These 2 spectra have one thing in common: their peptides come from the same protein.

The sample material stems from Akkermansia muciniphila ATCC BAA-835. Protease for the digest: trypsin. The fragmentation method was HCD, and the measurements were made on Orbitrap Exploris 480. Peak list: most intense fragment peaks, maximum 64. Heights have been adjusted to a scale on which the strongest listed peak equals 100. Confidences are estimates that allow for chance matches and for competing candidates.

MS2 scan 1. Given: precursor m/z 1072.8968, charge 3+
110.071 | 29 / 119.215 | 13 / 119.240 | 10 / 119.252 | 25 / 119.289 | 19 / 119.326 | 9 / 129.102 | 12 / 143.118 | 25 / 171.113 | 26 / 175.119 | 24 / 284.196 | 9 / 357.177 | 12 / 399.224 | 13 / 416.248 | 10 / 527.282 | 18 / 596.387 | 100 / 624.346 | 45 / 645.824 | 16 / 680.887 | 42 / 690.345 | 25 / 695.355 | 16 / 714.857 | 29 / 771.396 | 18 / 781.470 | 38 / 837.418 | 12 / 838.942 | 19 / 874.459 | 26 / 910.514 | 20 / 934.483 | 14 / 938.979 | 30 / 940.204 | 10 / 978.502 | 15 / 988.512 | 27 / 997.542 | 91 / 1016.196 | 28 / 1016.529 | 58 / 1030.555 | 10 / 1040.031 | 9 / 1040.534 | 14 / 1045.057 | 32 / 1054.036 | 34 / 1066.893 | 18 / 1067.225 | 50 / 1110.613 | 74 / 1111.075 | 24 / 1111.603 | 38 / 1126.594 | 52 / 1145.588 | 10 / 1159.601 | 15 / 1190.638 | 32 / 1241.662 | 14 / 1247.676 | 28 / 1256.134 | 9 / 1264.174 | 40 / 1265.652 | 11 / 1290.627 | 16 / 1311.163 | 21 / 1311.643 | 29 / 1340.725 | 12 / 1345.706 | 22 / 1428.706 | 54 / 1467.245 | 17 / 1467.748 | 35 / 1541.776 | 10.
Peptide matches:
1. AVIDQYFKYLVEAGGSDLHLSEGQPPKVR	very strong
Peak assignments:
ion	m/z
y1	175.119
y5	596.387
y7	781.470
y8	910.514
y9	997.542
y10	1110.613
y11	1247.676
y11++	624.346
y12++	680.887
y16++	838.942
y17++	874.459
y18++	938.979
y19++	988.512
y20++	1045.057
y21++	1126.594
y22++	1190.638
y23++	1264.174
y24++	1345.706
y26++	1467.245
y26+++	978.502
y27+++	1016.196
b2	171.113
b3	284.196
b4	399.224
b5	527.282
b6	690.345
b7	837.418
b10	1241.662
b11	1340.725
b19++	1054.036
b24++	1311.163
b21-NH3++	1145.588
a2	143.118
prec-H2O+++	1066.893
prec-NH3+++	1067.225
internal IDQ	357.177
immonium H	110.071
y27+++ iso1	1016.529
y26++ iso1	1467.748

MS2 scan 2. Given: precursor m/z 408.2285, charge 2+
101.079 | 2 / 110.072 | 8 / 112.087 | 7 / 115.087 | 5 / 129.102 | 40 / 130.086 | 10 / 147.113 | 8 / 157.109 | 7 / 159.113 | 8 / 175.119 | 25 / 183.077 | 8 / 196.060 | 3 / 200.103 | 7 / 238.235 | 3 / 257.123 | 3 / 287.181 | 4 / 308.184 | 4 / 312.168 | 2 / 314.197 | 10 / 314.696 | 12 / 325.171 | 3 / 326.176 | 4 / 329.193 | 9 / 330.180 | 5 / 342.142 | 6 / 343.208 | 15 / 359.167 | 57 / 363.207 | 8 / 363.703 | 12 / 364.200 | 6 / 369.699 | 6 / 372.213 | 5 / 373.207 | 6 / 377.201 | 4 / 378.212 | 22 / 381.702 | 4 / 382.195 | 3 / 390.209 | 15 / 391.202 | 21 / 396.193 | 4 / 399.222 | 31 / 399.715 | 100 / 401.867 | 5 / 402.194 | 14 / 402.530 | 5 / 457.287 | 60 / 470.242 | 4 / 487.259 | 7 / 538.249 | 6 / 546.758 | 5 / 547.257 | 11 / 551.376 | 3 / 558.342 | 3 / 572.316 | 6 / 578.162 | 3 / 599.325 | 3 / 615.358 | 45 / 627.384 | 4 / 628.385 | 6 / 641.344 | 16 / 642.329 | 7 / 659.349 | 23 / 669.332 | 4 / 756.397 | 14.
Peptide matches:
1. RSDKPGR	very strong
Peak assignments:
ion	m/z
y1	175.119
y3	329.193
y4	457.287
y5	572.316
y6	659.349
y6++	330.180
b3	359.167
b4	487.259
b6	641.344
y1-H2O	157.109
y3-NH3	312.168
y6-NH3	642.329
b3-NH3	342.142
b4-NH3	470.242
prec-H2O++	399.222
prec-NH3++	399.715
immonium R-NH3	112.087

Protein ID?
Twitching motility protein (Amuc_0166, B2ULW6).

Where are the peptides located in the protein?
AVIDQYFKYLVEAGGSDLHLSEGQPPKVR (2-30), RSDKPGR (272-278).

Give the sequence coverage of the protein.
Residues covered: 36; residues in the protein: 364; coverage: 10%.